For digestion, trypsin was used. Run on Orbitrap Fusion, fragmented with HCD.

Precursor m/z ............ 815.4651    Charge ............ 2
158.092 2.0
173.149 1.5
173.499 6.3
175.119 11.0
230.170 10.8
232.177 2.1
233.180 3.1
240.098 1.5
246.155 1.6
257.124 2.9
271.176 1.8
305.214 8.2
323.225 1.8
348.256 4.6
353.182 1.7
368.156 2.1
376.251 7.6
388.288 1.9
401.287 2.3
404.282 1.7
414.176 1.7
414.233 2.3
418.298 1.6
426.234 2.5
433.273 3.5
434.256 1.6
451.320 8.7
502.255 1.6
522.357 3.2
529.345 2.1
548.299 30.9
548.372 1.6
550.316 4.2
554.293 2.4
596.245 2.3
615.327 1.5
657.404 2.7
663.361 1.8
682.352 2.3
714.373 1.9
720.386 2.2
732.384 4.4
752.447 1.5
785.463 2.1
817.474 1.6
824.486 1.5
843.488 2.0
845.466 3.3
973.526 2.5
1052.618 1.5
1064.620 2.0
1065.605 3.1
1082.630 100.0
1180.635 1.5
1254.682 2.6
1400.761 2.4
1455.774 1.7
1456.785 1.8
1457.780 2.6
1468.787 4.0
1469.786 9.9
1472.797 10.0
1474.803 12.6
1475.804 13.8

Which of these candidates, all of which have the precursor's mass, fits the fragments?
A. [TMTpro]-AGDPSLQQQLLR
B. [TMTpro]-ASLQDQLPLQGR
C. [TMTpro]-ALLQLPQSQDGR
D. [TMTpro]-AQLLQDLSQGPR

It's A: [TMTpro]-AGDPSLQQQLLR. Count the b and y ions that match: 13 for A, 3 for B, 3 for C and 3 for D.

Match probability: 0.99
Explained peaks: 158.092 = y1-NH3+; 175.119 = y1+; 257.124 = internal QQ; 271.176 = y2-NH3+; 305.214 = intact tag; 348.256 = a1+; 376.251 = b1+; 401.287 = y3+; 426.234 = internal PSLQ; 433.273 = b2+; 529.345 = y4+; 548.299 = b3+; 554.293 = internal PSLQQ; 657.404 = y5+; 682.352 = internal PSLQQQ; 714.373 = b5-H2O+; 732.384 = b5+; 785.463 = y6+; 817.474 = a6+; 845.466 = b6+; 973.526 = b7+; 1064.620 = y9-H2O+; 1065.605 = y9-NH3+; 1082.630 = y9+; 1180.635 = y10-NH3+; 1254.682 = y11+